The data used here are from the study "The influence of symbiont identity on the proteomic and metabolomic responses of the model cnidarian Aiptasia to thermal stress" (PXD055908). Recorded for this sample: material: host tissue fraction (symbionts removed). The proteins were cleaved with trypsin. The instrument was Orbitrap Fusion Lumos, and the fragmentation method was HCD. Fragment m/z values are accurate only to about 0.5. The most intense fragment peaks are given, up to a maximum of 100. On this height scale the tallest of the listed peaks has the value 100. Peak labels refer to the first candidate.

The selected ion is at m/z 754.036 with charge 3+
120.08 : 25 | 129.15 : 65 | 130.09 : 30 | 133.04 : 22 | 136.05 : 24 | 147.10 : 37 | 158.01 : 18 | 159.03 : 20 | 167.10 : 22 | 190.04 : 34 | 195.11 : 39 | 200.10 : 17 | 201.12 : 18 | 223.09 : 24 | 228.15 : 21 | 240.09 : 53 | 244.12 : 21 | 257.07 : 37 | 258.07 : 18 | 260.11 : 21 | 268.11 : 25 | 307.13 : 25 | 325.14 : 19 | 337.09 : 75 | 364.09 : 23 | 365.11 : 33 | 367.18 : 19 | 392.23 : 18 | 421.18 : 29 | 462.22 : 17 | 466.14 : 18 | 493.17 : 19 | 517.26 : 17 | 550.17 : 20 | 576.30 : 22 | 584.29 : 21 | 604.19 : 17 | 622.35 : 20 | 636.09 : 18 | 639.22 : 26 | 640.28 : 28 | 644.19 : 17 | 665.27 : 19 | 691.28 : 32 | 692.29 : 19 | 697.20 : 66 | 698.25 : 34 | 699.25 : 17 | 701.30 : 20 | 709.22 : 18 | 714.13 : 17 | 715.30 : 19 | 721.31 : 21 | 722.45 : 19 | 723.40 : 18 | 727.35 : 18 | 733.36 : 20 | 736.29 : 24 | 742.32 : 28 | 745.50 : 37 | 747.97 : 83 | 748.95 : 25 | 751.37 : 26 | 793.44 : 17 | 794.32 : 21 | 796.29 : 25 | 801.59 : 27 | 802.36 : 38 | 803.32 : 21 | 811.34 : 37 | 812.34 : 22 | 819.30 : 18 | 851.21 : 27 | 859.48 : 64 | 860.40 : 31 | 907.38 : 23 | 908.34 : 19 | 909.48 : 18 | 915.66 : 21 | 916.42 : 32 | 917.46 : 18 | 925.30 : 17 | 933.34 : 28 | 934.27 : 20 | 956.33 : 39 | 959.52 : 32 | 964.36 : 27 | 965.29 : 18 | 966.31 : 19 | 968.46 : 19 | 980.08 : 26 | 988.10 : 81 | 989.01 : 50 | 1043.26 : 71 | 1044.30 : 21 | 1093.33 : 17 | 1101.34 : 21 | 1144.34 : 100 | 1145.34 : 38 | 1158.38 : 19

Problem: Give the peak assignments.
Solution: 147.10: y1 | 260.11: y2 | 462.22: y4 | 576.30: y5 | 691.28: y6 | 819.30: y7 | 933.34: y8 | 1093.33: y9 | 604.19: y10++ | 811.34: b7 | 325.14: b3-NH3 | 793.44: b7-H2O | 200.10: a2 | 228.15: b2 or b4++ | 584.29: b5 or b10++ | 721.31: b12++ or y18+++ | 747.97: precursor-H2O+++ | 812.34: b7 isotope | 934.27: y8 isotope

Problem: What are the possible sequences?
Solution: VKNLENIIENC(cam)NQDNSDLK
How sure: 99%
Alternative assignments: none in contention

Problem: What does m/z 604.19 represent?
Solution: m/z 604.19 is labelled y10++, which refers to the last 10 residues (NCNQDNSDLK), charge 2+.

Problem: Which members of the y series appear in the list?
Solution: y1, y2, y4, y5, y6, y7, y8, y9 and y10.

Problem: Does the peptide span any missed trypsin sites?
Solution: 1 found, after K2.